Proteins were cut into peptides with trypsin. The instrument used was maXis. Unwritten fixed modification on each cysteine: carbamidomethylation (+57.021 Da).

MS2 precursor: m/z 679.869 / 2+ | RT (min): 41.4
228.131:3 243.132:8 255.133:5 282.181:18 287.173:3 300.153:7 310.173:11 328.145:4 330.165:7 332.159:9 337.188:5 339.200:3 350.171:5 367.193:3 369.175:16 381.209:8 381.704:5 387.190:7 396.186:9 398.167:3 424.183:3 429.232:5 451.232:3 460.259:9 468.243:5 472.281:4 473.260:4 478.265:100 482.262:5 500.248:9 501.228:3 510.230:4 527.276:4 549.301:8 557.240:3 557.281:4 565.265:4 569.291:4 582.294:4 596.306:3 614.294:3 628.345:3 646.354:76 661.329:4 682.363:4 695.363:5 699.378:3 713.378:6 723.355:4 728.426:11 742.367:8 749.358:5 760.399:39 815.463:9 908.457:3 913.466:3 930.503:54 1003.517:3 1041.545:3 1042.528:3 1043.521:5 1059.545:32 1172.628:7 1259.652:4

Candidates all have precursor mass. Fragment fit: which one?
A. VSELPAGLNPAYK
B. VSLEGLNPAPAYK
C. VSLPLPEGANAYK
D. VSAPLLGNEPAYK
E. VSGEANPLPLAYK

Answer: B, VSLEGLNPAPAYK. The b and y ions that match come to 8 for A, 12 for B, 5 for C, 5 for D and 4 for E.

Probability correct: 0.99
Identified fragments: 243.132 is internal LE, 282.181 is b3-H2O, 300.153 is internal LEG, 310.173 is y2, 330.165 is internal SLE, 332.159 is internal PAY, 337.188 is internal PAPA, 381.209 is y3, 387.190 is internal SLEG, 429.232 is b4, 468.243 is b5-H2O, 478.265 is y4, 500.248 is internal PAPAY, 549.301 is y5, 646.354 is y6, 695.363 is b7-H2O, 713.378 is b7, 760.399 is y7, 913.466 is y9-NH3, 930.503 is y9, 1059.545 is y10, 1172.628 is y11, 1259.652 is y12